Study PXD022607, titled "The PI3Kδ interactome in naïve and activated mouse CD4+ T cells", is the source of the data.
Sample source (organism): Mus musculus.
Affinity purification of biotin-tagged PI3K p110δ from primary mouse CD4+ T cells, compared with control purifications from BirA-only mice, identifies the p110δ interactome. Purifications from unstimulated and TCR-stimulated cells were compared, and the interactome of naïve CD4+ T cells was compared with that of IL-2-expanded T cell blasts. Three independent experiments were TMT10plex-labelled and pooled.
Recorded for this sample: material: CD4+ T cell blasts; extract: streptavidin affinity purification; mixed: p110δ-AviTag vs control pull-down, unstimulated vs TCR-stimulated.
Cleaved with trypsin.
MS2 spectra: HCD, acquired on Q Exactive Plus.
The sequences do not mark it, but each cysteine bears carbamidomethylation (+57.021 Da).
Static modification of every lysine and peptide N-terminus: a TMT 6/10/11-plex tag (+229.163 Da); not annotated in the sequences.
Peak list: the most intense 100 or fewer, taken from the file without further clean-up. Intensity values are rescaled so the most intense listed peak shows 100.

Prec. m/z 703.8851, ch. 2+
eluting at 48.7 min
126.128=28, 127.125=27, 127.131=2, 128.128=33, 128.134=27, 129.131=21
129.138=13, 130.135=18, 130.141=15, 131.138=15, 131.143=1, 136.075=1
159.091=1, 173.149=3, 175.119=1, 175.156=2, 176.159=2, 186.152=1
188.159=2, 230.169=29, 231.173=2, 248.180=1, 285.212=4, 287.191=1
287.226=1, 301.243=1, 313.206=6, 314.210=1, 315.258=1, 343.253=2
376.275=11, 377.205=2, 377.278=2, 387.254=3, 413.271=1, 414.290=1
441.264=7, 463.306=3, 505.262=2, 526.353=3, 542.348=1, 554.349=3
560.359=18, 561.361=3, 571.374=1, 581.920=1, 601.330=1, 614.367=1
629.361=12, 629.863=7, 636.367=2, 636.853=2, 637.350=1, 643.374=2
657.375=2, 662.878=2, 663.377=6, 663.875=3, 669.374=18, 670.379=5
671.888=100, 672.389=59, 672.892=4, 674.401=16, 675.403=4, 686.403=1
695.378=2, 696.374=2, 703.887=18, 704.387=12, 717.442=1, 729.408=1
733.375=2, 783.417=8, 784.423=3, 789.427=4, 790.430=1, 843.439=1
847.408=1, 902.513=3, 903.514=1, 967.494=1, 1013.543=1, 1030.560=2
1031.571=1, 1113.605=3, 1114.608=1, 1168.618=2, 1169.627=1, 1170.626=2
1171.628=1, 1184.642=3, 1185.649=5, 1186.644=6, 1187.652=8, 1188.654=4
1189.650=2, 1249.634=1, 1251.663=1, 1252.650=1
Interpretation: M(+15.99)QLDNPSK
Assignment confidence: 99%
Elemental formula: C54[13C]8H105N13[15N]2O19S
Calculated mass: 1405.7641 Da
Backbone bonds with an ion: 7 of 7
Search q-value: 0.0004
Source protein: Acetyl-CoA carboxylase 1 (Acaca, Q5SWU9)
Location: 817-824
Measured neutral mass: 1405.756 Da
Order not shown by the fragments: none
Matched peaks: reporter ion at 126.128, reporter ion at 127.125, reporter ion at 127.131, reporter ion at 128.128, reporter ion at 128.134, reporter ion at 129.131, reporter ion at 129.138, reporter ion at 130.135, reporter ion at 130.141, reporter ion at 131.138, reporter ion at 131.143, whole tag at 230.169, whole tag isotope at 231.173, y1 at 376.275, b1 at 377.205, y1 isotope at 377.278, b2-CH4SO at 441.264, y2 at 463.306, b2 at 505.262, y3-H2O at 542.348, b3-CH4SO at 554.349, y3 at 560.359, y3 isotope at 561.361, y4-NH3 at 657.375, b4-CH4SO at 669.374, b4-CH4SO isotope at 670.379, precursor-CH4SO 2+ at 671.888, precursor-CH4SO 2+ isotope at 672.389, precursor-CH4SO 2+ 2nd isotope at 672.892, y4 at 674.401, y4 isotope at 675.403, precursor-NH3 2+ at 695.378, precursor 2+ at 703.887, precursor 2+ isotope at 704.387, b4 at 733.375, b5-CH4SO at 783.417, b5-CH4SO isotope at 784.423, y5 at 789.427, y5 isotope at 790.430, b5 at 847.408, y6 at 902.513, y6 isotope at 903.514, y7-NH3 at 1013.543, y7 at 1030.560, y7 isotope at 1031.571